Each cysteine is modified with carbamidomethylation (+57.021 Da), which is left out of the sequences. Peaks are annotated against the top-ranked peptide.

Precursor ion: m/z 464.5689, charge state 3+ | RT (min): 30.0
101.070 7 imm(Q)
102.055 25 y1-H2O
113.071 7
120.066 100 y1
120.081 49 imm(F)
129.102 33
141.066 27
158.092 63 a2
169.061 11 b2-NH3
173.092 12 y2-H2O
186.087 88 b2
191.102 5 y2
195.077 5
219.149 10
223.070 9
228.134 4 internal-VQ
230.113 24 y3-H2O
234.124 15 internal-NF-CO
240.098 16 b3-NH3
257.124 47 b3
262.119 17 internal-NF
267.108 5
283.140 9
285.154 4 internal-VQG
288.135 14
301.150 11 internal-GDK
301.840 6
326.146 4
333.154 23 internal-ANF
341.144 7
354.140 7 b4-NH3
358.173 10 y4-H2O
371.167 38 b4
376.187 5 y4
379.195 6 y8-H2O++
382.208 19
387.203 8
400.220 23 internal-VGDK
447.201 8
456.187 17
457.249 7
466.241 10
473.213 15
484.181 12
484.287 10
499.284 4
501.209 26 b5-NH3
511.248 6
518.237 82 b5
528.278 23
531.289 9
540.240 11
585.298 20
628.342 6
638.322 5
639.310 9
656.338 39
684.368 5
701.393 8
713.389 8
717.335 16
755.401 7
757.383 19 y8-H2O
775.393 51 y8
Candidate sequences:
* NAANFVGDKVQGAT | 99%
Modifications: none
Molecular formula: C59H94N18O21
Monoisotopic mass: 1390.6841 Da
Protein: Glucose-repressible protein (SMACR_02601, A0A8S9A659)
Residues: 6-19

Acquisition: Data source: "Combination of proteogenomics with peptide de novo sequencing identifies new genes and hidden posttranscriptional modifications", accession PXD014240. This sample is of Sordaria macrospora origin. Conditions of this sample: strain: R19027 (wild type); genotype: wild type; genome: PRJNA391581; material: mycelium; time: 7 days; medium: BMM liquid medium; method: trypsin digestion, pH 8. Proteolysis: trypsin.